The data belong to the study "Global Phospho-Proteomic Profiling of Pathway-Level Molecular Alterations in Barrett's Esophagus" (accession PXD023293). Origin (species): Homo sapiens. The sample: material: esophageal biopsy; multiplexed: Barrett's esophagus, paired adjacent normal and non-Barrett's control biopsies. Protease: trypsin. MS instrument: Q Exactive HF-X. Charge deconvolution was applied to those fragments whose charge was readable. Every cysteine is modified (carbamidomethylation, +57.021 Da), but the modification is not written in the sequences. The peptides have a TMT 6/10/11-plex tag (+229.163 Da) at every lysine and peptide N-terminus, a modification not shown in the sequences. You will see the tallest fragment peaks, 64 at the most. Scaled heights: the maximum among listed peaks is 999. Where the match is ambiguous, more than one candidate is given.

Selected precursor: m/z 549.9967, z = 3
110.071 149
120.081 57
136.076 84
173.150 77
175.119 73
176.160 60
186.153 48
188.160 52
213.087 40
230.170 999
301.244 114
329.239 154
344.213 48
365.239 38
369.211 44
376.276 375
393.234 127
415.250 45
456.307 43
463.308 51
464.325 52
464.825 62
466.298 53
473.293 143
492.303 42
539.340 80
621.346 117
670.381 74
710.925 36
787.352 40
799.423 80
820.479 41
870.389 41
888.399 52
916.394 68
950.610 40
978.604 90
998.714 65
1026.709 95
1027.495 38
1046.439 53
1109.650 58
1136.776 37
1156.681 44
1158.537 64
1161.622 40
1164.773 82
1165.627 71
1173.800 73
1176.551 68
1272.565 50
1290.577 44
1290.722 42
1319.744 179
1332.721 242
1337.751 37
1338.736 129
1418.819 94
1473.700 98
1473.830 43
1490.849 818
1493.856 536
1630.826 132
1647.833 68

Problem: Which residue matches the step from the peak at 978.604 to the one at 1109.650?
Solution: Taking the difference yields 131.046, in agreement with methionine (M), residue mass 131.040.

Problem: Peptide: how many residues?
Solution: 7 residues.

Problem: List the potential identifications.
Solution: {"VYKEMYK": "99%"}

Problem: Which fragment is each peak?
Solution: 136.076 -> Y immonium; 230.170 -> intact tag; 301.244 -> a1; 329.239 -> b1; 376.276 -> y1; 492.303 -> b2; 539.340 -> y2; 670.381 -> y3; 799.423 -> y4; 950.610 -> a4; 978.604 -> b4; 1109.650 -> b5; 1156.681 -> y5; 1319.744 -> y6

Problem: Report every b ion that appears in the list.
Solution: b1, b2, b4 and b5.

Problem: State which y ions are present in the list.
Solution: y1, y2, y3, y4, y5 and y6.

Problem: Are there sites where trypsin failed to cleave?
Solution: No cut occurred after K3, so the count is 1.